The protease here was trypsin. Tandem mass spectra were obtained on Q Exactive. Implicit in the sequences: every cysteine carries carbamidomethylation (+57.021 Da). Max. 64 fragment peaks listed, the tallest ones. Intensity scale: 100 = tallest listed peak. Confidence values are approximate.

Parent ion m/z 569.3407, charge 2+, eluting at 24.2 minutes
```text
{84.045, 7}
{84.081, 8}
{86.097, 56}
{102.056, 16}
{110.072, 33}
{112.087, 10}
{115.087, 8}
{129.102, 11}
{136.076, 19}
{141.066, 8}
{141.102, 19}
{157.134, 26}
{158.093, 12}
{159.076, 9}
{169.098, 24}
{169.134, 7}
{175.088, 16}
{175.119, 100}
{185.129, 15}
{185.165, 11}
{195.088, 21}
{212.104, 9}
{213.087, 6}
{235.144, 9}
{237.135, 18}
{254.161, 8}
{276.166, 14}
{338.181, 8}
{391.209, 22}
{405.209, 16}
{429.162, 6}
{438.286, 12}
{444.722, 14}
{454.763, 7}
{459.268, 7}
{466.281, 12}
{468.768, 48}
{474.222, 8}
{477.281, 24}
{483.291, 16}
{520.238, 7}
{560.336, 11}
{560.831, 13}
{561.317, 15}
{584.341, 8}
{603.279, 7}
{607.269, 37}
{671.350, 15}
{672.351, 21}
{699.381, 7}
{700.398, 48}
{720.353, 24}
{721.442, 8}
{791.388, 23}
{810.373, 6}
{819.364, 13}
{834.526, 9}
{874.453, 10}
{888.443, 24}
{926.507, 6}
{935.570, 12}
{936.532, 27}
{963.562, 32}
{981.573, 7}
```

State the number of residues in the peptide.
10 amino acid residues.

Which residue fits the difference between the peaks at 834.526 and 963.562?
Measured gap 129.036 versus residue mass 129.043: a match to glutamate (E).

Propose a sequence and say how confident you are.
  LAPRPSVLER [98%]

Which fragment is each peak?
- 175.119: y1
- 700.398: y6
- 477.281: y8 2+
- 185.129: b2
- 438.286: b4
- 721.442: b7
- 834.526: b8
- 963.562: b9
- 158.093: y1-NH3
- 936.532: y8-NH3
- 468.768: y8-NH3 2+
- 157.134: a2
- 935.570: a9
- 560.336: precursor-H2O 2+
- 560.831: precursor-NH3 2+
- 141.102: internal-AP-CO
- 169.098: internal-AP
- 254.161: internal-PR
- 84.045: imm. E-H2O
- 86.097: imm. L/I
- 102.056: imm. E
- 112.087: imm. R-NH3
Looks chimeric with: GHPVPDSEPAISDETR, 3+, precursor 569.60. Ions: b2 195.088, y2 276.166, b4 391.209, y3 405.209, y4 520.238, y5 607.269, y6 720.353, y7 791.388, b8 819.364, y8 888.443